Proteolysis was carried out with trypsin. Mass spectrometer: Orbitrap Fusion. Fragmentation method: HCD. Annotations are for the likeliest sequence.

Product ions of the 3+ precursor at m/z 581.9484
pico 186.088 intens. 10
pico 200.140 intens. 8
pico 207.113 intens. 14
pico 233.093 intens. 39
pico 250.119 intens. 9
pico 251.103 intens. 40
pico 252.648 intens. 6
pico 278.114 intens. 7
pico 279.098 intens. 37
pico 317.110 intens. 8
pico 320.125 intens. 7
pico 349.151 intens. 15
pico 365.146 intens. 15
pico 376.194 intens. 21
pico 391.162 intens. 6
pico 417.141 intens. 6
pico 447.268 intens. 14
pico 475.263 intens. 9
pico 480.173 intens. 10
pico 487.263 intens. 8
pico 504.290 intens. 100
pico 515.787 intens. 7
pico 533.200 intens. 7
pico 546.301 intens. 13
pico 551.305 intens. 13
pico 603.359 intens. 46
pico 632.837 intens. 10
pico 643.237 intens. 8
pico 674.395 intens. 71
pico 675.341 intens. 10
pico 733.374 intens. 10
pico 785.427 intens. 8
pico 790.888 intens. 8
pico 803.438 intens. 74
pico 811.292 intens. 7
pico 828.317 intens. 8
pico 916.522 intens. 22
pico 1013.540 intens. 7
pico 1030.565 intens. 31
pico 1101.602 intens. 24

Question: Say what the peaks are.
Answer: 447.268 is y4, 504.290 is y5 +G, 252.648 is y5^2+, 603.359 is y6 +V, 674.395 is y7 +A, 803.438 is y8 +E, 916.522 is y9 +I, 1030.565 is y10 +N, 515.787 is y10^2+, 1101.602 is y11 +A, 551.305 is y11^2+, 632.837 is y12^2+ +Y, 733.374 is y14^2+ +SN, 790.888 is y15^2+ +D, 279.098 is b2 +YD, 480.173 is b4 +SN, 643.237 is b5 +Y, 828.317 is b7 +AN, 487.263 is y5-17, 785.427 is y8-18, 1013.540 is y10-17, 811.292 is b7-17, 251.103 is a2, 186.088 is int(AN), 250.119 is int(NY-28), 278.114 is int(NY), 317.110 is int(DSN), 349.151 is int(NYA), 365.146 is int(SNY)

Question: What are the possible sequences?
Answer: YDSNYANIEAVGGSRK (prob. 99%)

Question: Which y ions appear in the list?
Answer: y4, y5, y6, y7, y8, y9, y10, y11, y12, y14 and y15.